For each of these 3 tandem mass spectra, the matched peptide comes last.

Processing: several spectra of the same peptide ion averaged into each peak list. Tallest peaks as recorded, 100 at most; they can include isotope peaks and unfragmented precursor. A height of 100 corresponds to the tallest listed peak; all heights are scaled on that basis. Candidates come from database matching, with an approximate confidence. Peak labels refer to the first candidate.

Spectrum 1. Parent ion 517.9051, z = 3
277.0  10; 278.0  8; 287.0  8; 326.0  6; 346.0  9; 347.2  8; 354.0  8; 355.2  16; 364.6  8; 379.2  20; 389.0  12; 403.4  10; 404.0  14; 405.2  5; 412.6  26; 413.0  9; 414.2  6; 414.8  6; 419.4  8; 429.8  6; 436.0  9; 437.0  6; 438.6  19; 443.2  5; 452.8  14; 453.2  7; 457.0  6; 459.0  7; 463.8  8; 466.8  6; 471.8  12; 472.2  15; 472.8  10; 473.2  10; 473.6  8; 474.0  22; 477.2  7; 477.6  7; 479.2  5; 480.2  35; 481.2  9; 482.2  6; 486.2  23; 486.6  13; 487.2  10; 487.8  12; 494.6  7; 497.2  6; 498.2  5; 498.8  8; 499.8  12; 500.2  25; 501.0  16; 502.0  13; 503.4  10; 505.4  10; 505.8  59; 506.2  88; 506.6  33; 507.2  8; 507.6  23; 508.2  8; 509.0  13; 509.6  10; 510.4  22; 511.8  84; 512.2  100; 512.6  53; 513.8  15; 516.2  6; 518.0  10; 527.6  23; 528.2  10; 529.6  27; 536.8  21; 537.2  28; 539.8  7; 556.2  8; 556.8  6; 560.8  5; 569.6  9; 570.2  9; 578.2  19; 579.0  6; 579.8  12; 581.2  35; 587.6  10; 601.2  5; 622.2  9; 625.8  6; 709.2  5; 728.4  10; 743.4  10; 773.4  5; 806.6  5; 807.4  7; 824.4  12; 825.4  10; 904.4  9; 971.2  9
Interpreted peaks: y3 +GFR 379.2 | y4 +T 480.2 | y5 +T 581.2 | y6 +F 728.4 | b7 709.2 | b7 2+ 355.2 | b8 +D 824.4 | b8 2+ 412.6 | b9 2+ +F 486.2 | b10 2+ +T 536.8 | b6-H2O or b11-H2O 2+ 578.2 | p-H2O 3+ 512.2 | y4 M+1 481.2
Candidate: C(+57.02)SHGGPLDFTTGFR - 99%
Modified residues: carbamidomethylation on C1

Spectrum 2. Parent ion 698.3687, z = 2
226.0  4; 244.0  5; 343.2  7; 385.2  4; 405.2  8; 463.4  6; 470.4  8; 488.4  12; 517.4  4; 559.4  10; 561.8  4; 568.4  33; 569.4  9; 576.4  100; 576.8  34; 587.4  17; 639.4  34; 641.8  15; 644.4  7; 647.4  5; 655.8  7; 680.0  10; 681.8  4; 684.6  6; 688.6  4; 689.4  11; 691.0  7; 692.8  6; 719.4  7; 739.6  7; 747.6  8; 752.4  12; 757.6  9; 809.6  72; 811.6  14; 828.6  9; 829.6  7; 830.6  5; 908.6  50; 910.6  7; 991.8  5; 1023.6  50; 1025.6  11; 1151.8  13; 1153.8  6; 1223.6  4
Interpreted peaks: y4 568.4 | y5 +A 639.4 | y6 +L 752.4 | y7 +G 809.6 | y8 +V 908.6 | y9 +D 1023.6 | y10 +K 1151.8 | y10 2+ 576.4 | y11 2+ +M 641.8 | b4 488.4 | b5 +V 587.4 | b6 +G 644.4 | b7 +L 757.6 | b8 +A 828.6 | b9 +Y 991.8 | b4-H2O 470.4 | b7-H2O 739.6 | b8-NH3 811.6 | a5 559.4 | y3 or y7 2+ 405.2 | p-H2O 2+ 689.4
Candidate: IMKDVGLAYTER - 99%
Modified residues: none

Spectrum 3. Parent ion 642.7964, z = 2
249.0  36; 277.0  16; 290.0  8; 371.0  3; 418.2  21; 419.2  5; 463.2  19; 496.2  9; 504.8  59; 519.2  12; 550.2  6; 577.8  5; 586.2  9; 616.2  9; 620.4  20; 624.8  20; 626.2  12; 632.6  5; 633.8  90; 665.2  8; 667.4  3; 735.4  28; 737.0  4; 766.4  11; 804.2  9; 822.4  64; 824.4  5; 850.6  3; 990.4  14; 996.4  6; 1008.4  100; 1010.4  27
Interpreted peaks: y2 +DR 290.0 | y3 +Q 418.2 | y4 +T 519.2 | y5 +T 620.4 | y6 +D 735.4 | y7 +S 822.4 | y8 +W 1008.4 | y8 2+ 504.8 | y9 2+ +Y 586.2 | b2 +IY 277.0 | b3 +W 463.2 | b4 +S 550.2 | b5 +D 665.2 | b6 +T 766.4 | y7-H2O 804.2 | y8-H2O 990.4 | a2 249.0 | p-H2O 2+ 633.8 | y3 M+1 419.2
Candidate: IYWSDTTQDR - 99%
Modified residues: none

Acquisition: Derived from Danio rerio. Fragmentation was done with CID. Fragment tolerance: 0.5 m/z.